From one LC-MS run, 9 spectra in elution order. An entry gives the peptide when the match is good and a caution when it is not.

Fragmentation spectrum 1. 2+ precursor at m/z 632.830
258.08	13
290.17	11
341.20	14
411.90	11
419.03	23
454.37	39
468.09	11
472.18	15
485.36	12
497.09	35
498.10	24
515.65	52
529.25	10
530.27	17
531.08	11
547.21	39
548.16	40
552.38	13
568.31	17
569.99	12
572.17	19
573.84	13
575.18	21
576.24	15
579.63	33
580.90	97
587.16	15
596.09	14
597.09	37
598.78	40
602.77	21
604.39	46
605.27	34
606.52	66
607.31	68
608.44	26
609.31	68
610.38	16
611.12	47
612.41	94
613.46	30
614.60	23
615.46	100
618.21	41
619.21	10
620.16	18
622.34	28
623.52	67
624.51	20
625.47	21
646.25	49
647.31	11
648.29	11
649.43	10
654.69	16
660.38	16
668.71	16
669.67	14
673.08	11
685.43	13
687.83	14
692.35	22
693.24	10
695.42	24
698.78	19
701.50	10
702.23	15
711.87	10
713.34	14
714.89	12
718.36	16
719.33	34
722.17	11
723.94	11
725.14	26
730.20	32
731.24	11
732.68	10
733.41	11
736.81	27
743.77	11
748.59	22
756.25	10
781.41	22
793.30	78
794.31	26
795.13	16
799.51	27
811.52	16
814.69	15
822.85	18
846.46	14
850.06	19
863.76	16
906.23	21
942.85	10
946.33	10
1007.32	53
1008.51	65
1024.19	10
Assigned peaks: 290.17: y2 +DR, 419.03: y3 +E, 547.21: y4 +Q, 646.25: y5 +V, 793.30: y6 +F, 906.23: y7 +L, 1007.32: y8 +T, 258.08: b2 +(+57.02)-SI, 472.18: b4 +TL, 718.36: b6 +FV, 846.46: b7 +Q, 341.20: b3-H2O, 623.52: precursor-H2O²⁺, 647.31: y5 13C, 794.31: y6 13C
ID: (+57.02)-SITLFVQEDR
Match confidence: uncertain

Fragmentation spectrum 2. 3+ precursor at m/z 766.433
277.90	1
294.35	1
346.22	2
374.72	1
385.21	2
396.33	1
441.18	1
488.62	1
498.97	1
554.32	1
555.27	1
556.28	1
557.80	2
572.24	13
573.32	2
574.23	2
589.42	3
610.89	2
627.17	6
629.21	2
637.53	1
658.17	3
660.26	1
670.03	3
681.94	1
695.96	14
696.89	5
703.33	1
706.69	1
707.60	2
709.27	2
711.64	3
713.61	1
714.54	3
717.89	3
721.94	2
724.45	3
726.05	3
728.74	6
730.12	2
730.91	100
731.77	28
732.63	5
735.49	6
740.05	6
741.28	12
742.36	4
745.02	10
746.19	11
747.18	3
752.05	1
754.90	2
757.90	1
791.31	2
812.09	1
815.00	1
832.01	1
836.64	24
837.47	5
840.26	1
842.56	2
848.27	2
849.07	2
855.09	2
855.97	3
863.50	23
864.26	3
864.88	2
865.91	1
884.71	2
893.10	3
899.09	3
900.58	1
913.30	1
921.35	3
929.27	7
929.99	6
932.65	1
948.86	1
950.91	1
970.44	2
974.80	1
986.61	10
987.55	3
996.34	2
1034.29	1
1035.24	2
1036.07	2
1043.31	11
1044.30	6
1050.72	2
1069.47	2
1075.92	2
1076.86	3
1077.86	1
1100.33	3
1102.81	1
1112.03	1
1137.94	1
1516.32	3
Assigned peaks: 728.74: y6, 741.28: y14²⁺, 863.50: y16²⁺ +KD, 986.61: b9, 711.64: y6-NH3, 987.55: b9 13C
ID: (+57.02)-VVESTKDLGQDLAGVIAIQRK
Match confidence: outside chance

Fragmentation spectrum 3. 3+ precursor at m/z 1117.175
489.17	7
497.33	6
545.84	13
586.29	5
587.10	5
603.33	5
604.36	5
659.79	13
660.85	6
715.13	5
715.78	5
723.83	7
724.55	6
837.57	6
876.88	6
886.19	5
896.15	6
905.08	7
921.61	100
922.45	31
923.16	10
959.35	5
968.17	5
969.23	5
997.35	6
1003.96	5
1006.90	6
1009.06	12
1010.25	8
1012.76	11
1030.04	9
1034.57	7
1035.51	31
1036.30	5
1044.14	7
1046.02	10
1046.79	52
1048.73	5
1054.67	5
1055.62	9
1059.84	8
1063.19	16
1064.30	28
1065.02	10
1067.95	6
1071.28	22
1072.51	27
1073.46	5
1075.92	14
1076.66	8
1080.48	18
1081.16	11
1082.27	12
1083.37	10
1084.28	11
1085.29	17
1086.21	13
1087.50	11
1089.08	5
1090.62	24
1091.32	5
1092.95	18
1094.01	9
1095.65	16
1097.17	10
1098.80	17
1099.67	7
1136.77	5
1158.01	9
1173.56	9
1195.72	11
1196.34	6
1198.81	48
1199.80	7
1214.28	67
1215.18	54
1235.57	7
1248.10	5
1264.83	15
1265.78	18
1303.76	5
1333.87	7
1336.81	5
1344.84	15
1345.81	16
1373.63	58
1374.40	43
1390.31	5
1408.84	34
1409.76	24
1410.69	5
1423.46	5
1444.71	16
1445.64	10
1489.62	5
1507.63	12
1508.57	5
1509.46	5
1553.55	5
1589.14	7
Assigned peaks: 1090.62: y9, 545.84: y9²⁺, 659.79: y11²⁺ +LD, 921.61: y16²⁺, 1035.51: y19²⁺ +GGL, 1214.28: y22²⁺ +PC(+57.02)T, 1373.63: y25²⁺ +GC(+57.02)T, 1444.71: y27²⁺ +AA, 604.36: b7, 1507.63: b16, 1408.84: b28²⁺, 959.35: y8-H2O, 1072.51: y9-H2O, 586.29: b7-H2O, 1489.62: b16-H2O, 1508.57: b16 13C
ID: ASSDTAAGC(+57.02)TPC(+57.02)TGGLPAN(+0.98)IQLDIDGDRETER
Match confidence: uncertain
Not ruled out: ASSDTAAGC(+57.02)TPC(+57.02)TGGLPANIQ(+0.98)LDIDGDRETER [outside chance]; ASSDTAAGC(+57.02)TPC(+57.02)TGGLPANIQLDIDGDRETER via the M+1 peak [outside chance]

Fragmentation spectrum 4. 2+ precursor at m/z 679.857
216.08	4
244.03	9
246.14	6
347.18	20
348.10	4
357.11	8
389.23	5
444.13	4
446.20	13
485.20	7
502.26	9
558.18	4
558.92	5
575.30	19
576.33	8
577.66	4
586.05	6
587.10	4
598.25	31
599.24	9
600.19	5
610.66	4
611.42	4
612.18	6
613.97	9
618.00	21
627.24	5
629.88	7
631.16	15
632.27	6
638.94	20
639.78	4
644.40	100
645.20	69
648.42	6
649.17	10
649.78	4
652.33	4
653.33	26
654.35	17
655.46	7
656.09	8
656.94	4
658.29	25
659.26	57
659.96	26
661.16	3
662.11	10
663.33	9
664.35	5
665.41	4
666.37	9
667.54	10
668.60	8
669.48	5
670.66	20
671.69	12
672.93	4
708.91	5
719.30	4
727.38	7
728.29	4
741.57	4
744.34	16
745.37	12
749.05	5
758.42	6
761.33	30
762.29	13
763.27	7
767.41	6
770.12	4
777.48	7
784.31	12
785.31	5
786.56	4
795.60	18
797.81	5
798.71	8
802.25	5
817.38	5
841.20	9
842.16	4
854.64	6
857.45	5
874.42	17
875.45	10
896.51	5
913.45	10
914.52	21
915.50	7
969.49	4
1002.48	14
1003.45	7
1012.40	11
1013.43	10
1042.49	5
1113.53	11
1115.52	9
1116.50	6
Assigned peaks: 246.14: y2 +AR, 347.18: y3 +T, 446.20: y4 +V, 575.30: y5 +E, 761.33: y6 +W, 874.42: y7 +L, 1002.48: y8 +Q, 1115.52: y9 +L, 244.03: b2 +(+57.02)-DA, 357.11: b3 +L, 485.20: b4 +Q, 598.25: b5 +L, 784.31: b6 +W, 913.45: b7 +E, 1012.40: b8 +V, 1113.53: b9 +T, 744.34: y6-NH3, 857.45: y7-NH3, 767.41: b6-NH3, 216.08: a2, 670.66: precursor-H2O²⁺, 576.33: y5 13C, 599.24: b5 13C, 762.29: y6 13C, 785.31: b6 13C, 875.45: y7 13C, 1003.45: y8 13C, 1116.50: y9 13C
ID: (+57.02)-DALQLWEVTAR
Match confidence: favoured

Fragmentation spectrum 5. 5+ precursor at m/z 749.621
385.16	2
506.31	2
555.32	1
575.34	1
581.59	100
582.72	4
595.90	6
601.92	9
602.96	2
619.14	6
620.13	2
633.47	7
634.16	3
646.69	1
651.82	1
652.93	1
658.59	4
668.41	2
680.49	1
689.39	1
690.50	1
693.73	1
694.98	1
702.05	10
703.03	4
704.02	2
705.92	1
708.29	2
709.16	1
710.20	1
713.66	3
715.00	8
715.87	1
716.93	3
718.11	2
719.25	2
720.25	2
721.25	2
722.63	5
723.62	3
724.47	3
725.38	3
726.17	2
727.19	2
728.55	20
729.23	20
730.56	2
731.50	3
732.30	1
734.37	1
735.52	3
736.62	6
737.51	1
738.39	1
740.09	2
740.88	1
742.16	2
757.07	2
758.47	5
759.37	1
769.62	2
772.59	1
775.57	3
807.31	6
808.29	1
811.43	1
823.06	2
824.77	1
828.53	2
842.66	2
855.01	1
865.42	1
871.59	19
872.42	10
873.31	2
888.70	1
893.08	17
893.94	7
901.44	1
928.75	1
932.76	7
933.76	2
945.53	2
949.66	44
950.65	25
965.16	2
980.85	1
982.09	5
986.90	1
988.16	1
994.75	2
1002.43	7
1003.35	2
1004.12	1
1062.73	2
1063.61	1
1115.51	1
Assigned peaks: -
ID: unidentified

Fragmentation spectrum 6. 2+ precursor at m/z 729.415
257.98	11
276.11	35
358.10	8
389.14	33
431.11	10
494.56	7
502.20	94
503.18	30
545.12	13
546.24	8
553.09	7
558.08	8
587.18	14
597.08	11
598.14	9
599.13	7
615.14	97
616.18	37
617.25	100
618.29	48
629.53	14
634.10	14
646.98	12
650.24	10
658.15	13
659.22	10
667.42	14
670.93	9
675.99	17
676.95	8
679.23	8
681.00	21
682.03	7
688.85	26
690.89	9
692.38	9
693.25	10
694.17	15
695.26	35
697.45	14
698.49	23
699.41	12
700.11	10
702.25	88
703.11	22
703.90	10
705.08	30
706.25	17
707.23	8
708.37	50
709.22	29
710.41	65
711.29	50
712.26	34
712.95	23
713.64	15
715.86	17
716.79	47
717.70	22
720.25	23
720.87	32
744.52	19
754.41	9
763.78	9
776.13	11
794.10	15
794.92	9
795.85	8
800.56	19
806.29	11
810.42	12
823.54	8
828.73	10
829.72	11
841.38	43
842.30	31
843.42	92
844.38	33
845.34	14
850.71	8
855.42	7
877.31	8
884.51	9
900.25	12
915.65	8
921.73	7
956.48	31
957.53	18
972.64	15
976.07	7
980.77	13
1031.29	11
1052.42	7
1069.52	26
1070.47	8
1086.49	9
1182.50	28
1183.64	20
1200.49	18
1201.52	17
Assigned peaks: 276.11: y2 +TR, 389.14: y3 +L, 502.20: y4 +I, 617.25: y5 +D, 843.42: y7 +LI, 956.48: y8 +I, 1200.49: y10 +DE, 257.98: b2 +(+57.02)-LS, 615.14: b5 +DEI, 841.38: b7 +LI, 1069.52: b9 +DI, 1182.50: b10 +L, 1052.42: b9-NH3, 587.18: a5, 720.25: precursor-H2O²⁺, 503.18: y4 13C, 616.18: b5 13C, 618.29: y5 13C, 844.38: y7 13C, 957.53: y8 13C, 1070.47: b9 13C, 1183.64: b10 13C, 1201.52: y10 13C
ID: (+57.02)-LSDEILIDILTR
Match confidence: outside chance
Not ruled out: LSD(+57.02)EILIDILTR [outside chance]; LSDE(+57.02)ILIDILTR [outside chance]
Same sequence; the site is what is uncertain.

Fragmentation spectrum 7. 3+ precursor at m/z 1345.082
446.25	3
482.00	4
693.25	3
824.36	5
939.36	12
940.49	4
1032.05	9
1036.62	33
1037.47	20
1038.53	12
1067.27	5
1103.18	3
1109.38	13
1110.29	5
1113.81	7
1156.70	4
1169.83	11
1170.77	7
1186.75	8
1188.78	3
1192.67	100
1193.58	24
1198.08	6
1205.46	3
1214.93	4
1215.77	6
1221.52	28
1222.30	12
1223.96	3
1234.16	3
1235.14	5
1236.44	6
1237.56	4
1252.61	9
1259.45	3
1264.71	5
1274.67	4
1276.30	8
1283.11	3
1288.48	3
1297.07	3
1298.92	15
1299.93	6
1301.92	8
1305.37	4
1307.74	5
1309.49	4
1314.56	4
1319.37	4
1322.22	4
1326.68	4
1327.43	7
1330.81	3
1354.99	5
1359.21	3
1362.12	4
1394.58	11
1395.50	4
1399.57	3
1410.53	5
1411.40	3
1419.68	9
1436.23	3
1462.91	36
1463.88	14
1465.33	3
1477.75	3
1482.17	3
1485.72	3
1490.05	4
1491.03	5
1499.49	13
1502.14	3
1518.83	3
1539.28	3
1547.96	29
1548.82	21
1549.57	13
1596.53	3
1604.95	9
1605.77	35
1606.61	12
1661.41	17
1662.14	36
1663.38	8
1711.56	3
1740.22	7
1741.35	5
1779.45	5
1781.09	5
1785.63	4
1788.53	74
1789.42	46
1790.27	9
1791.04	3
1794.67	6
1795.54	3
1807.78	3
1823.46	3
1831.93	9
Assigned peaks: 446.25: y4, 1036.62: y10, 1477.75: y14, 1032.05: y19²⁺, 1169.83: y21²⁺ +LY, 1298.92: y23²⁺ +QE, 1462.91: y26²⁺ +SQL, 1605.77: y29²⁺ +DGL, 1662.14: y30²⁺ +L, 1788.53: y33²⁺ +PGV, 1192.67: y33³⁺, 1831.93: y34²⁺ +S, 1109.38: b12, 1807.78: b18, 1499.49: b28²⁺, 693.25: b8-H2O, 939.36: y9 or b10, 1221.52: b23²⁺ or y34³⁺, 1419.68: b15-H2O or y25²⁺, 1547.96: y28²⁺ or b29²⁺, 1037.47: y10 13C, 1110.29: b12 13C
ID: LGSLSPGVLDGLSQLQELYLQNN(+0.98)DLKSLPPGLLLPTTK
Match confidence: outside chance
Not ruled out: LGSLSPGVLDGLSQLQELYLQN(+0.98)NDLKSLPPGLLLPTTK [outside chance]; LGSLSPGVLDGLSQLQELYLQ(+0.98)NNDLKSLPPGLLLPTTK [outside chance]
Same sequence; the site is what is uncertain.

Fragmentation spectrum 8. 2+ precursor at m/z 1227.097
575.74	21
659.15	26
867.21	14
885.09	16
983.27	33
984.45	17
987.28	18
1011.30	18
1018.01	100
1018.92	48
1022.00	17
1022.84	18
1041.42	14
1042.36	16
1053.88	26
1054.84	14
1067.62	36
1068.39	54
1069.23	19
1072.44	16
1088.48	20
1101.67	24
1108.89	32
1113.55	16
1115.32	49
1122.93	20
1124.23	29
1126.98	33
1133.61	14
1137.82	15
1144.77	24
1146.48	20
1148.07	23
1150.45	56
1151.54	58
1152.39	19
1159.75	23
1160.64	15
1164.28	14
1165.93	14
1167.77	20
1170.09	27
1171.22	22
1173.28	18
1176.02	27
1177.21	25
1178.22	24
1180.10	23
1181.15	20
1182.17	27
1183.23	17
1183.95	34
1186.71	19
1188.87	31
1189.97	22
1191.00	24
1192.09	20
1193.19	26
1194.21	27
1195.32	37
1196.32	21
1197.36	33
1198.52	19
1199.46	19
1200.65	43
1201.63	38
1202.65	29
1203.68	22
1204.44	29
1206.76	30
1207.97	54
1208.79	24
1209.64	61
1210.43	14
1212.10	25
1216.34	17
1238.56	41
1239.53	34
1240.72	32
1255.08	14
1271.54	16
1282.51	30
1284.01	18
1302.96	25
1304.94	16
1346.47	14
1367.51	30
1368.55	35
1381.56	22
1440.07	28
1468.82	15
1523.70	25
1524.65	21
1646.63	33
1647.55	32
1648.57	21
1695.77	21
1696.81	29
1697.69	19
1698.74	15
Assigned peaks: 1238.56: y11, 1367.51: y12 +E, 1523.70: y14 +GV, 1695.77: y16 +GD, 1170.09: y22²⁺, 659.15: b6, 987.28: b10, 1468.82: b15, 1068.39: b11-H2O, 1069.23: b11-H2O 13C, 1239.53: y11 13C, 1524.65: y14 13C
ID: (+57.02)-GQEDGDVGDGVEGPVQEVLDLLR
Match confidence: uncertain

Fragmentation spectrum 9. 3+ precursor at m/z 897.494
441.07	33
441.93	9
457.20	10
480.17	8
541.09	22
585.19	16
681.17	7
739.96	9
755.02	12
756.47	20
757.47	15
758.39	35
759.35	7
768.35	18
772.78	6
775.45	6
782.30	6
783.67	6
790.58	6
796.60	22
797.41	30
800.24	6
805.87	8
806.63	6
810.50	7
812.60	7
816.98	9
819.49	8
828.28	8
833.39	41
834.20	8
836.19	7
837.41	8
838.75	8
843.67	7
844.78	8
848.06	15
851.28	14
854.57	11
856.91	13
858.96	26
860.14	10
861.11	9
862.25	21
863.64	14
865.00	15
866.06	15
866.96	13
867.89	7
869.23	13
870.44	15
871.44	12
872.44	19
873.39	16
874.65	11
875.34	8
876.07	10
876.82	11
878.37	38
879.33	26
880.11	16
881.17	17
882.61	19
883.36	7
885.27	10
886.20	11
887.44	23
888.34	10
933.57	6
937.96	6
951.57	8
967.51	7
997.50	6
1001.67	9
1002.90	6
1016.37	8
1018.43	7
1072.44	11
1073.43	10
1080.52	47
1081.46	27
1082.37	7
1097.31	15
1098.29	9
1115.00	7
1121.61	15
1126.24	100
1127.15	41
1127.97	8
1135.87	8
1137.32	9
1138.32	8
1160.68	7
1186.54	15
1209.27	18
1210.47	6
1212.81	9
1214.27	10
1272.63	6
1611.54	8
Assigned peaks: 1080.52: y9, 739.96: y13²⁺, 833.39: y15²⁺ +AD, 800.24: b7, 1212.81: b11, 805.87: b15²⁺, 854.57: b16²⁺ +P, 1272.63: b23²⁺, 756.47: b14²⁺ or y6-NH3, 1081.46: y9 13C
ID: (+57.02)-VQSLVDTILADPDSVPPIDVLWIK
Match confidence: outside chance

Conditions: The protein sample was treated with trypsin for digestion. Fragmentation was done with CID. The fragment scans are low resolution (about ±0.5 m/z).